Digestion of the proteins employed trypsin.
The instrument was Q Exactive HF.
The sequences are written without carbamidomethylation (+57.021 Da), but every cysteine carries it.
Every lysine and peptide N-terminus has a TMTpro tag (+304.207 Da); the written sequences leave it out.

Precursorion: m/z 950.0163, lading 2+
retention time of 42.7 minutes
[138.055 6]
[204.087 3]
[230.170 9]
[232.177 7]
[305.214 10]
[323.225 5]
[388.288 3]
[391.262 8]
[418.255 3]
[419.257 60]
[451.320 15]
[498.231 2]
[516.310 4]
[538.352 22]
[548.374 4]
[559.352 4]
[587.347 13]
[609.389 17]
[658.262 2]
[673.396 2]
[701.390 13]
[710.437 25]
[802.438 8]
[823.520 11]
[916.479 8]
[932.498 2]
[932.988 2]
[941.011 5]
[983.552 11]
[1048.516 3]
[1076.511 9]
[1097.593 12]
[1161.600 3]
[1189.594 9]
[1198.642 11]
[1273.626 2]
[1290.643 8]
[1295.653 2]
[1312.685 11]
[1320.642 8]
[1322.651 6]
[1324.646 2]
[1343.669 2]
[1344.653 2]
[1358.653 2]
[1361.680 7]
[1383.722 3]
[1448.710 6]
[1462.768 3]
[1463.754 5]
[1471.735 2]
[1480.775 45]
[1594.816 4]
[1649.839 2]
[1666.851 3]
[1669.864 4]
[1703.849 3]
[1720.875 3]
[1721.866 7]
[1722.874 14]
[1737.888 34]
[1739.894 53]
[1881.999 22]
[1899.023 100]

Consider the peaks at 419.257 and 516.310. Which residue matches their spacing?
Delta = 97.053; match: proline (P) (residue mass 97.053).

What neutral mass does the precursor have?
1898.018 Da, which is the difference m/z − 1.00728 multiplied by 2.

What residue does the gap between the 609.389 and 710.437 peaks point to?
Spacing 101.048 -> threonine (T), residue mass 101.048.

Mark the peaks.
451.32 y(1), 538.35 y(2), 609.39 y(3), 710.44 y(4), 823.52 y(5), 983.55 y(6), 1097.59 y(7), 1198.64 y(8), 1312.69 y(9), 1383.72 y(10), 1480.78 y(11), 419.26 b(1), 516.31 b(2), 587.35 b(3), 701.39 b(4), 802.44 b(5), 916.48 b(6), 1076.51 b(7), 1189.59 b(8), 1290.64 b(9), 1361.68 b(10), 1448.71 b(11), 1295.65 y(9)-NH3, 1462.77 y(11)-H2O, 1463.75 y(11)-NH3, 1273.63 b(9)-NH3, 1343.67 b(10)-H2O, 1344.65 b(10)-NH3, 391.26 a(1), 559.35 a(3), 673.40 a(4), 1048.52 a(7), 1161.60 a(8), 941.01 precursor-H2O²⁺, 1899.02 precursor, 498.23 int(PANTN), 658.26 int(PANTNC), 305.21 tag ion

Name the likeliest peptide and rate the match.
NPANTNCLTASK
Confidence: 99%

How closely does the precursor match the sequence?
Expected m/z 950.0161; deviation +0.2 ppm.

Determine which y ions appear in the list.
y1, y2, y3, y4, y5, y6, y7, y8, y9, y10 and y11.

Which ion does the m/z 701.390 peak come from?
The identity of the m/z 701.390 peak is b(4): the first 4 residues (NPAN), charge 1+.